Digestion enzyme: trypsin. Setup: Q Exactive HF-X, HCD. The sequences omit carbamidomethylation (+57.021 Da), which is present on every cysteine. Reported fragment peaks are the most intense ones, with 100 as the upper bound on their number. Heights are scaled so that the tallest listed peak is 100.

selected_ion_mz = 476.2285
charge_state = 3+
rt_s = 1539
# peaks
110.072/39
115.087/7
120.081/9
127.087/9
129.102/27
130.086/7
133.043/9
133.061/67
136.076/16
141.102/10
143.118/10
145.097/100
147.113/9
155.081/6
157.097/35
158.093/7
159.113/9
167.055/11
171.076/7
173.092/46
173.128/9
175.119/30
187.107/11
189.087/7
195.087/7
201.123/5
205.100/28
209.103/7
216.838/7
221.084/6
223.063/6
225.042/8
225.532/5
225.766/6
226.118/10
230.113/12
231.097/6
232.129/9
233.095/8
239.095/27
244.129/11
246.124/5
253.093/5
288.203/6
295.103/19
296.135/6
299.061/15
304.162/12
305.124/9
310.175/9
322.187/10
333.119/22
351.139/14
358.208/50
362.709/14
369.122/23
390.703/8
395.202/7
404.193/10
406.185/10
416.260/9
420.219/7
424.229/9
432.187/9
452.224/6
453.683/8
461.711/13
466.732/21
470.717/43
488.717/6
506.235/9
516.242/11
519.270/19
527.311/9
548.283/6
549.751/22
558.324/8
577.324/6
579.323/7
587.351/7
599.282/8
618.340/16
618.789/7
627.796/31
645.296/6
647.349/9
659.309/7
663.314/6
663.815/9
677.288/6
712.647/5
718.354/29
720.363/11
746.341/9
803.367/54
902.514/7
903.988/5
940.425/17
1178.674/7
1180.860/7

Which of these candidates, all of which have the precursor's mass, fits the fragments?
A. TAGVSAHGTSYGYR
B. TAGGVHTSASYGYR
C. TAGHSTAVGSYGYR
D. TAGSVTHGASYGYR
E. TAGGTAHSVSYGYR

A = TAGVSAHGTSYGYR. A count of matched b and y ions gives 14 for A, 9 for B, 8 for C, 9 for D and 8 for E.

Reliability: 99%
Assigned peaks: 110.07: imm(H) | 136.08: imm(Y) | 145.10: a2 | 155.08: b2-H2O | 158.09: y1-NH3 | 173.09: b2 | 175.12: y1 | 226.12: int(GVS-H2O) | 230.11: b3 | 244.13: int(GVS) | 296.14: int(SAH) | 395.20: y3 | 461.71: y8-H2O++ | 470.72: y8++ | 506.24: y9++ | 549.75: y10++ | 599.28: y11++ | 618.79: y12-H2O++ | 627.80: y12++ | 645.30: y5 | 663.31: y13++ | 663.82: y13++ iso1 | 746.34: y6 | 803.37: y7 | 940.43: y8